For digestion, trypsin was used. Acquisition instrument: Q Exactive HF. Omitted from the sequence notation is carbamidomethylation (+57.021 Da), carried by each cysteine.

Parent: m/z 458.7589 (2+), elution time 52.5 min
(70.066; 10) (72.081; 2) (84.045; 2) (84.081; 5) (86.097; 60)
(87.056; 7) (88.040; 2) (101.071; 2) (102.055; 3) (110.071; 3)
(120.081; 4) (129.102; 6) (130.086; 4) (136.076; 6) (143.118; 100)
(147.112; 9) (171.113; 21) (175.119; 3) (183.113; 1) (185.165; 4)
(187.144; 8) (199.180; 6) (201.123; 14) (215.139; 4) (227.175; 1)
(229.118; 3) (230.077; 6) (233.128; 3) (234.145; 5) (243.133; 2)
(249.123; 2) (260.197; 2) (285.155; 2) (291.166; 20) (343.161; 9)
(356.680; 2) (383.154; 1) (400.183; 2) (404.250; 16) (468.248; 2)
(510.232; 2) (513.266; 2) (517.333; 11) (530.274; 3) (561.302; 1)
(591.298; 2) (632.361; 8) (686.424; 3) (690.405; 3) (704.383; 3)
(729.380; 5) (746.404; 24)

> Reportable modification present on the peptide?
Nope.

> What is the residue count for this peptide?
It contains 9 residues.

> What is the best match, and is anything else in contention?
- GLNDILGSK (secure)

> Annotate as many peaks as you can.
84.08 → immonium K-NH3
86.10 → immonium L/I
87.06 → immonium N
88.04 → immonium D
129.10 → y1-H2O
130.09 → y1-NH3
143.12 → a2
147.11 → y1
171.11 → b2
199.18 → internal IL-CO
201.12 → internal DI-CO
227.18 → internal IL
229.12 → internal DI
230.08 → internal ND
234.15 → y2
285.16 → b3
291.17 → y3
343.16 → internal LND
383.15 → b4-NH3
400.18 → b4
404.25 → y4
513.27 → b5
517.33 → y5
632.36 → y6
729.38 → y7-NH3
746.40 → y7

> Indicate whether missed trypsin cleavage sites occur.
None were missed.